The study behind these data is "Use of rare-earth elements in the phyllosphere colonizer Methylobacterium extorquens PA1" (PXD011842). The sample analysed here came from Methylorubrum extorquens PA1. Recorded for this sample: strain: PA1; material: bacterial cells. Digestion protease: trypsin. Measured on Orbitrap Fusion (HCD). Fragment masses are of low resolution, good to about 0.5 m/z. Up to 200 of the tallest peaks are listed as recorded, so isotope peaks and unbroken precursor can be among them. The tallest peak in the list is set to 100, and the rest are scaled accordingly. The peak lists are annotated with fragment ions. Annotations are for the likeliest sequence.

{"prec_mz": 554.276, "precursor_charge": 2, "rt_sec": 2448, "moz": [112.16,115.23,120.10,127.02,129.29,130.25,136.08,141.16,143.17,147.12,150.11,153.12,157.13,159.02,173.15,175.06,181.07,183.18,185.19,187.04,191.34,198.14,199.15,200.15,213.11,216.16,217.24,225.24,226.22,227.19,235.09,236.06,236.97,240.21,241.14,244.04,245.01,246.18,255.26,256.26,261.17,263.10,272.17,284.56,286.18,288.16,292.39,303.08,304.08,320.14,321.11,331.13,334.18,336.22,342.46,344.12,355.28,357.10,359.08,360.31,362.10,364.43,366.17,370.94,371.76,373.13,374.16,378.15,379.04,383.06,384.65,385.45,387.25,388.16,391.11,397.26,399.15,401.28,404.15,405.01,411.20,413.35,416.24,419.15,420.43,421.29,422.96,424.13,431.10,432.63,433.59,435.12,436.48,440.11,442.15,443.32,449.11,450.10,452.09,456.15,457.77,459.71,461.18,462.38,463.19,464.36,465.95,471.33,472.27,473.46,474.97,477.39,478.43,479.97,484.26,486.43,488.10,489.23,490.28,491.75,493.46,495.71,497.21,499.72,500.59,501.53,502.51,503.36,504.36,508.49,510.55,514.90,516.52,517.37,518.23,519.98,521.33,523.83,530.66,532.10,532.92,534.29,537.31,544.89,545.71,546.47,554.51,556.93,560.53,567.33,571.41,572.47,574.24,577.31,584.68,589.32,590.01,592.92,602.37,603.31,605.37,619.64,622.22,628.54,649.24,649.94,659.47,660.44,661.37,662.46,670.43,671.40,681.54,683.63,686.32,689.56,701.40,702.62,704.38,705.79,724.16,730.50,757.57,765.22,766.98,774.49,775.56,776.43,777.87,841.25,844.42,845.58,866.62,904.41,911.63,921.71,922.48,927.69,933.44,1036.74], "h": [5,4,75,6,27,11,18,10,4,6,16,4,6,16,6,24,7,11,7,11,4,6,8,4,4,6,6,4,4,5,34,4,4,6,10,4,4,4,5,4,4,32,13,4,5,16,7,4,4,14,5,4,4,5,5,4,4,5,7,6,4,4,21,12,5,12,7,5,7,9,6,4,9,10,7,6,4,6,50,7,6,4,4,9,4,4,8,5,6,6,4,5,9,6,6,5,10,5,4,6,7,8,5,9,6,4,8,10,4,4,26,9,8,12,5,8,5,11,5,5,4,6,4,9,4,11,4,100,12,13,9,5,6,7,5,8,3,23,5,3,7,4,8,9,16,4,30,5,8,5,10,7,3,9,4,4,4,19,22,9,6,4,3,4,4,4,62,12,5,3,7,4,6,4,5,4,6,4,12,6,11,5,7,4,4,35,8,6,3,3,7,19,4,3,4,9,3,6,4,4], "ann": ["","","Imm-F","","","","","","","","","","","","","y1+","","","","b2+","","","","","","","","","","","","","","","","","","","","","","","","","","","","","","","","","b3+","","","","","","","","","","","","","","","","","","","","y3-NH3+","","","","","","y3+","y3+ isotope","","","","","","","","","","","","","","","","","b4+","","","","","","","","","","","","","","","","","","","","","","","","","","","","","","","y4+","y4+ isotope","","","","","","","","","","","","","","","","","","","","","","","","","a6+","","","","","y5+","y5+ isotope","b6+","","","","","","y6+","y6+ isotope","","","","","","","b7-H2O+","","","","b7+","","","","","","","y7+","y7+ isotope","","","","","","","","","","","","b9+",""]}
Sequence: ADFDGVVTQR (prob. 0.99)
Mods: none | Elemental formula: C47H74N14O17 | Matched intensity: 28% | Bonds covered: 7 of 9 | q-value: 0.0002